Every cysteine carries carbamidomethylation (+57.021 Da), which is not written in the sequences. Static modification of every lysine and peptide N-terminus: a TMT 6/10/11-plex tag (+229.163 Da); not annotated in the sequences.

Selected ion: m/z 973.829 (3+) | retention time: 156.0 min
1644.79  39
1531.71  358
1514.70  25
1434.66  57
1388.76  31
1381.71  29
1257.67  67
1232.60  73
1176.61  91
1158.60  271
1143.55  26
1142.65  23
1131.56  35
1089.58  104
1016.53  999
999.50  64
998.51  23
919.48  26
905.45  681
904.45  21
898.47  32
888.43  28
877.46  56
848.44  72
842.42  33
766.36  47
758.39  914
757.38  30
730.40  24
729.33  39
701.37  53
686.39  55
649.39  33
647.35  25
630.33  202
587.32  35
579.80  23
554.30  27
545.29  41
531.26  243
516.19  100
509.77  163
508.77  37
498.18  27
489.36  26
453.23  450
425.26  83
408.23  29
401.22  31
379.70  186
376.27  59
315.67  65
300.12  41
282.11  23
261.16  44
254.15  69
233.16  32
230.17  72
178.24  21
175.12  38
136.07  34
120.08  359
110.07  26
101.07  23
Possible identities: {"DADVQFLASVLPSDTDPAFFEHLR": "high, 99%"}
Modified residues: only the fixed ones
Chemical formula: C130[13C]4H200N31[15N]O41
Monoisotopic mass: 2918.4653 Da
Share of listed intensity explained: 78%
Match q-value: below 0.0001
Taxon: Felis catus
Annotated peaks:
1644.79  39 "y14"
1531.71  358 "y13"
1514.70  25 "y13-NH3"
1434.66  57 "y12"
1388.76  31 "b11"
1381.71  29 "?"
1257.67  67 "b10-H2O"
1232.60  73 "y10"
1176.61  91 "b9"
1158.60  271 "b9-H2O"
1143.55  26 "?"
1142.65  23 "?"
1131.56  35 "y9"
1089.58  104 "b8"
1016.53  999 "y8"
999.50  64 "y8-NH3"
998.51  23 "y8-H2O"
919.48  26 "y7"
905.45  681 "b6"
904.45  21 "?"
898.47  32 "?"
888.43  28 "b6-NH3"
877.46  56 "a6"
848.44  72 "y6"
842.42  33 "?"
766.36  47 "y13²⁺"
758.39  914 "b5"
757.38  30 "?"
730.40  24 "a5"
729.33  39 "int PAFFEH"
701.37  53 "y5"
686.39  55 "?"
649.39  33 "?"
647.35  25 "?"
630.33  202 "b4"
587.32  35 "?"
579.80  23 "?"
554.30  27 "y4"
545.29  41 "?"
531.26  243 "b3"
516.19  100 "int PSDTD"
509.77  163 "?"
508.77  37 "y8²⁺"
498.18  27 "?"
489.36  26 "?"
453.23  450 "?"
425.26  83 "y3"
408.23  29 "y3-NH3"
401.22  31 "?"
379.70  186 "?"
376.27  59 "?"
315.67  65 "?"
300.12  41 "int PSD"
282.11  23 "int PSD-H2O"
261.16  44 "int FL"
254.15  69 "?"
233.16  32 "int FL-CO"
230.17  72 "tag ion"
178.24  21 "?"
175.12  38 "y1"
136.07  34 "?"
120.08  359 "imm(F)"
110.07  26 "imm(H)"
101.07  23 "imm(Q)"
Probably mixed in: LEDVPDMNYFSVNSEGEICIK [z=3] - 376.27 -> y1 | 489.36 -> y2 | 587.32 -> b3 | 649.39 -> y3 | 686.39 -> b4 | 898.47 -> b6 | 1143.55 -> b8

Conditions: The sample derives from Felis catus. The sample: material: kidney cortex. The digesting enzyme was trypsin. For these measurements the instrument was Orbitrap Fusion Lumos.